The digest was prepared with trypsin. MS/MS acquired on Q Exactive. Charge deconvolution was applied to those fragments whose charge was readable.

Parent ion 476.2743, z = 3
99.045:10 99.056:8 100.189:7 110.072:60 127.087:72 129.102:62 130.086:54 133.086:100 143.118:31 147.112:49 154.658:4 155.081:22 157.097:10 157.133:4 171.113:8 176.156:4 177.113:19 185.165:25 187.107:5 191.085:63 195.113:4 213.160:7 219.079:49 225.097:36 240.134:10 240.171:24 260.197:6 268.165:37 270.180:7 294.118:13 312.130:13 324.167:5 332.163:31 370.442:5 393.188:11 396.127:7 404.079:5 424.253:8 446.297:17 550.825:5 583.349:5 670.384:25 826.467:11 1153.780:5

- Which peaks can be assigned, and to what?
  y1 +K = 147.11; y2 +L = 260.20; y4 +SV = 446.30; y5 +H = 583.35; y6 +S = 670.38; y8 +GV = 826.47; b2 +M[+15.9949]A = 219.08; b3 +L = 332.16; y1-18 = 129.10; y1-17 = 130.09; b2-64 = 155.08; b3-64 = 268.17; b5-64 = 424.25; a2 = 191.09; LVG internal = 270.18; SHS-18 internal = 294.12; SHS internal = 312.13; VSH internal = 324.17; Imm-H = 110.07

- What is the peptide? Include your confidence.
  M[+15.9949]ALVGLGVSHSVLK 99%

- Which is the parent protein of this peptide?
  Cytochrome b-c1 complex subunit 2, mitochondrial (Uqcrc2, Q9DB77), residues 218 to 231.

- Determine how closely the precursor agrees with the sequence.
  The error is -0.2 ppm relative to the theoretical m/z of 476.2744.

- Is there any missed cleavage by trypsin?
  None.